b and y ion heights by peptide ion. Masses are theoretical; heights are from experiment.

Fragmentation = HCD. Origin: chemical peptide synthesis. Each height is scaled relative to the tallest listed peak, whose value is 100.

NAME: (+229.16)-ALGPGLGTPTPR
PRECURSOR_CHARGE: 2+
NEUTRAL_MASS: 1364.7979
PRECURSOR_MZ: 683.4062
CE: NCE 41
peak_mz|rel_int [%]|assignment
175.119|19.0|y1
272.172|29.0|y2
301.207|100.0|b1
414.291|43.0|b2
470.272|18.0|y4
471.313|40.0|b3
571.320|2.0|y5
625.387|47.0|b5
628.341|9.0|y6
738.471|19.0|b6
741.425|4.0|y7
795.493|27.0|b7
798.447|5.0|y8
895.500|15.0|y9
896.540|23.0|b8
952.521|34.0|y10
1065.605|21.0|y11
END

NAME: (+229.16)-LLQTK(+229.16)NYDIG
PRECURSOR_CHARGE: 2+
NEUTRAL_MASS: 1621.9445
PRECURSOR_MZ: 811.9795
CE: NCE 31
peak_mz|rel_int [%]|assignment
343.254|15.0|b1
456.338|9.0|b2
521.855|5.0|b5^2
578.876|8.0|b6^2
584.397|6.0|b3
660.408|10.0|b7^2
685.445|3.0|b4
717.922|100.0|b8^2
774.464|19.0|b9^2
938.514|3.0|y6
1039.562|4.0|y7
1167.621|4.0|y8
1280.705|8.0|y9
END

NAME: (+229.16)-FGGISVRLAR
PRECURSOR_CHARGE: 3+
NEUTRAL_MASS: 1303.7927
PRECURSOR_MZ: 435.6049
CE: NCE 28
peak_mz|rel_int [%]|assignment
175.119|3.0|y1
359.240|2.0|y3
436.277|100.0|y8^2
464.788|2.0|y9^2
473.787|1.0|b7^2
491.282|4.0|b3
565.848|3.0|b9^2
604.366|2.0|b4
END

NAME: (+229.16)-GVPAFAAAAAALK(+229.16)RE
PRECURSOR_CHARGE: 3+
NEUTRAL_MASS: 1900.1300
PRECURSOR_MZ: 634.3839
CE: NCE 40
peak_mz|rel_int [%]|assignment
287.192|57.0|b1
304.162|6.0|y2
331.213|2.0|y3^2
386.260|91.0|b2
423.274|4.0|y5^2
458.793|6.0|y6^2
483.313|3.0|b3
494.311|7.0|y7^2
529.830|10.0|y8^2
554.350|69.0|b4
565.348|9.0|y9^2
600.867|10.0|y10^2
661.419|3.0|y3
674.401|13.0|y11^2
701.418|45.0|b5
709.919|8.0|y12^2
758.446|100.0|y13^2
772.456|21.0|b6
774.503|7.0|y4
799.495|5.0|b13^2
807.980|13.0|y14^2
843.493|11.0|b7
845.541|11.0|y5
914.530|6.0|b8
916.578|14.0|y6
985.567|4.0|b9
987.615|16.0|y7
1056.604|2.0|b10
1058.652|15.0|y8
1129.689|13.0|y9
1200.726|10.0|y10
1347.795|4.0|y11
1418.832|2.0|y12
1515.885|5.0|y13
END

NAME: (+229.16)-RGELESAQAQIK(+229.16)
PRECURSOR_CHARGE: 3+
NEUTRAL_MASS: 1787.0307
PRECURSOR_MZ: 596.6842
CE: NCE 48
peak_mz|rel_int [%]|assignment
193.639|3.0|b1^2
222.150|3.0|b2^2
286.671|43.0|b3^2
343.213|7.0|b4^2
376.276|100.0|y1
386.271|12.0|b1
407.735|49.0|b5^2
443.293|3.0|b2
444.279|2.0|y6^2
451.251|36.0|b6^2
486.769|16.0|b7^2
489.360|45.0|y2
550.799|15.0|b8^2
572.335|17.0|b3
586.317|2.0|b9^2
617.418|15.0|y3
685.419|6.0|b4
688.456|13.0|y4
814.462|16.0|b5
901.494|10.0|b6
972.531|8.0|b7
1100.590|3.0|b8
END

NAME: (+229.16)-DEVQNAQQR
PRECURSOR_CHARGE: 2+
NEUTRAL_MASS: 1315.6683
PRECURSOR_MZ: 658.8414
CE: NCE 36
peak_mz|rel_int [%]|assignment
175.119|96.0|y1
345.197|63.0|b1
474.240|94.0|b2
502.273|25.0|y4
573.308|80.0|b3
616.316|25.0|y5
701.367|82.0|b4
744.375|40.0|y6
815.410|75.0|b5
843.443|53.0|y7
886.447|67.0|b6
972.486|100.0|y8
1014.505|50.0|b7
1142.564|27.0|b8
END

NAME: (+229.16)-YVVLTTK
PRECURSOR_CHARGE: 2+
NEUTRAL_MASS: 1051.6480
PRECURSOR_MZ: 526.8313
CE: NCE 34
peak_mz|rel_int [%]|assignment
147.113|38.0|y1
248.160|58.0|y2
349.208|13.0|y3
492.302|42.0|b2
591.370|100.0|b3
704.454|75.0|b4
805.502|43.0|b5
END

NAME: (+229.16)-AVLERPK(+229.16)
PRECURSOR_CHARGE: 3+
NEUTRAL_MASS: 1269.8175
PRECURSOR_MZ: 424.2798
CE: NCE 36
peak_mz|rel_int [%]|assignment
237.168|24.0|y2^2
301.207|21.0|b1
315.218|19.0|y3^2
376.276|50.0|y1
379.740|3.0|y4^2
399.755|26.0|b5^2
400.276|54.0|b2
436.282|5.0|y5^2
448.282|2.0|b6^2
473.328|100.0|y2
485.816|13.0|y6^2
513.360|41.0|b3
642.402|28.0|b4
798.503|1.0|b5
871.556|2.0|y5
970.625|3.0|y6
END

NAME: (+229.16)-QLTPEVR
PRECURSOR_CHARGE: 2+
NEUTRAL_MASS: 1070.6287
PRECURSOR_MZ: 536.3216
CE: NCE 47
peak_mz|rel_int [%]|assignment
175.119|100.0|y1
274.187|54.0|y2
358.229|78.0|b1
471.313|51.0|b2
500.283|26.0|y4
572.361|52.0|b3
601.330|7.0|y5
669.413|2.0|b4
714.414|9.0|y6
798.456|15.0|b5
END

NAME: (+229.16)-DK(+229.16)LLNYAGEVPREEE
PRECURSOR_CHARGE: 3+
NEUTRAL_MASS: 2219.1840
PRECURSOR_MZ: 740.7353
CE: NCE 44
peak_mz|rel_int [%]|assignment
148.060|17.0|y1
277.103|1.0|y2
345.197|100.0|b1
351.731|77.0|b2^2
408.273|63.0|b3^2
464.815|36.0|b4^2
521.837|73.0|b5^2
562.247|4.0|y4
603.368|20.0|b6^2
638.887|11.0|b7^2
659.299|31.0|y5
667.398|14.0|b8^2
702.455|10.0|b2
731.919|7.0|b9^2
758.368|17.0|y6
815.539|5.0|b3
887.411|3.0|y7
928.623|3.0|b4
944.432|11.0|y8
1015.469|11.0|y9
1042.666|5.0|b5
1178.532|5.0|y10
1292.575|5.0|y11
1405.659|3.0|y12
END